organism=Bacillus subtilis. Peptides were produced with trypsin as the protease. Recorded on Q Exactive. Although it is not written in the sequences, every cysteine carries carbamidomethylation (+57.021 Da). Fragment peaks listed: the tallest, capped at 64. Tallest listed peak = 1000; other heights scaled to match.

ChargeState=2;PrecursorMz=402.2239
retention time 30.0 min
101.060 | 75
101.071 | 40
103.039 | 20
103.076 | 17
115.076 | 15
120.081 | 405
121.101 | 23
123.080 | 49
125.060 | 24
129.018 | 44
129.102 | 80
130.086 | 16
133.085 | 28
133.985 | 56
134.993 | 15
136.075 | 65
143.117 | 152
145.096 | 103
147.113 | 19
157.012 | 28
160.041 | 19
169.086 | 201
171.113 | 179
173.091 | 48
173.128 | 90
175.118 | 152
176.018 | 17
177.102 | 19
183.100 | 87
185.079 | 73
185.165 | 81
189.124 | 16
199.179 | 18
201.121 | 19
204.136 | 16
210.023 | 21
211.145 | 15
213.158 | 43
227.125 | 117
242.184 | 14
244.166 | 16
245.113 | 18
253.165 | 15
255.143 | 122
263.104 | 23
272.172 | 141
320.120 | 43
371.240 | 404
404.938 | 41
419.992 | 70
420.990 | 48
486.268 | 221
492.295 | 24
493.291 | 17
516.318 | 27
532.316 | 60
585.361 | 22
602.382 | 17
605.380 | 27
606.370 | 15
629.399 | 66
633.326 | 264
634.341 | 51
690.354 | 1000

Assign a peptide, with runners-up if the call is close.
IGFDVPR
Confidence: 99%

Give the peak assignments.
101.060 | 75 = none
101.071 | 40 = none
103.039 | 20 = none
103.076 | 17 = none
115.076 | 15 = none
120.081 | 405 = immonium F
121.101 | 23 = none
123.080 | 49 = none
125.060 | 24 = none
129.018 | 44 = none
129.102 | 80 = none
130.086 | 16 = none
133.085 | 28 = none
133.985 | 56 = none
134.993 | 15 = none
136.075 | 65 = none
143.117 | 152 = a2
145.096 | 103 = none
147.113 | 19 = none
157.012 | 28 = none
160.041 | 19 = none
169.086 | 201 = none
171.113 | 179 = b2
173.091 | 48 = none
173.128 | 90 = none
175.118 | 152 = y1
176.018 | 17 = none
177.102 | 19 = none
183.100 | 87 = none
185.079 | 73 = none
185.165 | 81 = none
189.124 | 16 = none
199.179 | 18 = none
201.121 | 19 = none
204.136 | 16 = none
210.023 | 21 = none
211.145 | 15 = none
213.158 | 43 = none
227.125 | 117 = none
242.184 | 14 = none
244.166 | 16 = none
245.113 | 18 = none
253.165 | 15 = none
255.143 | 122 = y2-NH3
263.104 | 23 = int. FD
272.172 | 141 = y2
320.120 | 43 = none
371.240 | 404 = y3
404.938 | 41 = none
419.992 | 70 = none
420.990 | 48 = none
486.268 | 221 = y4
492.295 | 24 = none
493.291 | 17 = none
516.318 | 27 = none
532.316 | 60 = none
585.361 | 22 = none
602.382 | 17 = none
605.380 | 27 = none
606.370 | 15 = none
629.399 | 66 = none
633.326 | 264 = y5
634.341 | 51 = none
690.354 | 1000 = y6

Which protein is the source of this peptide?
Uncharacterized protein YdjM (ydjM, P40775), residues 60 to 66.

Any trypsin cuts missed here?
Missed sites: 0.

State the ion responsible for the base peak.
The annotation at m/z 690.354 is y6, which stands for the last 6 residues (GFDVPR), charge 1+.

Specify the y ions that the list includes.
y1, y2, y3, y4, y5 and y6.